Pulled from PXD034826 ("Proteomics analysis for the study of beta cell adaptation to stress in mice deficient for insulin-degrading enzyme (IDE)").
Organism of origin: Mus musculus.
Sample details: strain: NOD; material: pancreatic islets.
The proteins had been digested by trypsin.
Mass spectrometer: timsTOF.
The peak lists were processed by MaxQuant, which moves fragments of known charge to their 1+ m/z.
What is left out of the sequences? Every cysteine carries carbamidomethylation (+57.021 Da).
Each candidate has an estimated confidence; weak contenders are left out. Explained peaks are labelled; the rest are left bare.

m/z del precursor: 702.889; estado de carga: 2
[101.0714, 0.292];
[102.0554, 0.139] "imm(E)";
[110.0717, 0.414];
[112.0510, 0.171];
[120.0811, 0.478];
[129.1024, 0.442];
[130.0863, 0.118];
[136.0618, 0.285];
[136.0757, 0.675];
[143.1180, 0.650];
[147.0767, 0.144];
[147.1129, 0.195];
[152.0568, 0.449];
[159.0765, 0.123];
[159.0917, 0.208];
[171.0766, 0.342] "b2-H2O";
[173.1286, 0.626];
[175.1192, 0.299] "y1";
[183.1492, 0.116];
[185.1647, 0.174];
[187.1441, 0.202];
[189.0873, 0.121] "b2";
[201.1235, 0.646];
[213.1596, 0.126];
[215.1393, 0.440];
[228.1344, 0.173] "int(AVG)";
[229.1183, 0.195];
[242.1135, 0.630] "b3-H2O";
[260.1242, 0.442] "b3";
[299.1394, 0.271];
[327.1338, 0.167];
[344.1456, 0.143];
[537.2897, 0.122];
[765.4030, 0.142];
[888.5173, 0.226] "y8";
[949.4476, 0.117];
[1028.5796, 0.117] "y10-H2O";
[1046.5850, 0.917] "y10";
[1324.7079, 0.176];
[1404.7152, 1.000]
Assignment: TSAVGTSTVLLAER, fairly confident
Mods: none; Chemical formula: C59H105N17O22; Calculated mass: 1403.7620 Da; Bonds covered: 5 of 13; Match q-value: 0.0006; Organism: Mus musculus; Peptide ends: one end was not made by the enzyme; Order not shown by the fragments: T1-S2, G5-T6, S7-E13